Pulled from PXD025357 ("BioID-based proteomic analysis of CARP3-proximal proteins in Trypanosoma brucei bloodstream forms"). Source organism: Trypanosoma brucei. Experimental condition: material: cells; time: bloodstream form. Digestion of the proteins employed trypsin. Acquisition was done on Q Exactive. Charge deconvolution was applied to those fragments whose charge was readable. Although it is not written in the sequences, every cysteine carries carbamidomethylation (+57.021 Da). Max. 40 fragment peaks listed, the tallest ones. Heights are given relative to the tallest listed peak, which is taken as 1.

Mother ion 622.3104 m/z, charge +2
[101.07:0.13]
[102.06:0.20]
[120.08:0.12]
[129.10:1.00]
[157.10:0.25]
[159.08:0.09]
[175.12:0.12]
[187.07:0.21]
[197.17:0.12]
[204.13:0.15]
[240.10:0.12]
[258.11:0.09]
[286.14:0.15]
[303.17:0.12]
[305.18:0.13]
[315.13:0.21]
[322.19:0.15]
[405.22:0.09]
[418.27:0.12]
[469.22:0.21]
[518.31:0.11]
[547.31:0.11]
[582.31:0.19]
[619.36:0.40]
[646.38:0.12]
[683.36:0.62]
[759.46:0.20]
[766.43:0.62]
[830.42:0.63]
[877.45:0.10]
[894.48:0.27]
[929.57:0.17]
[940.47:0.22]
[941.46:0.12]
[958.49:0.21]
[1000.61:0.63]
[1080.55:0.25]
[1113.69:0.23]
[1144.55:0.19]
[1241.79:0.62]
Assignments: immonium Q = 101.07, immonium E = 102.06, immonium F = 120.08, a2 = 129.10, b2 = 157.10, internal GE-CO = 159.08, y1 = 175.12, internal GE = 187.07, internal EQ-H2O = 240.10, internal EQ = 258.11, b3 = 286.14, internal GEQ = 315.13, y2 = 322.19, y3-CH4SO = 405.22, y3 = 469.22, y4-CH4SO = 518.31, y4 = 582.31, y5-CH4SO = 619.36, y5 = 683.36, y6-CH4SO = 766.43, y6 = 830.42, y7-CH4SO = 894.48, y7-H2O = 940.47, y7-NH3 = 941.46, y7 = 958.49, y9-CH4SO = 1080.55, y9 = 1144.55
Candidate peptides:
  VGEQFTLM[Oxidation]FR | 0.99
PTMs: oxidation on M8
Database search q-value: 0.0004
Source protein: Tubulin beta chain (TB927.1.2330, Q4GYY6)
Location: 381-390
Taxon: Trypanosoma brucei
Precursor neutral mass: 1242.606 Da
Order not shown by the fragments: none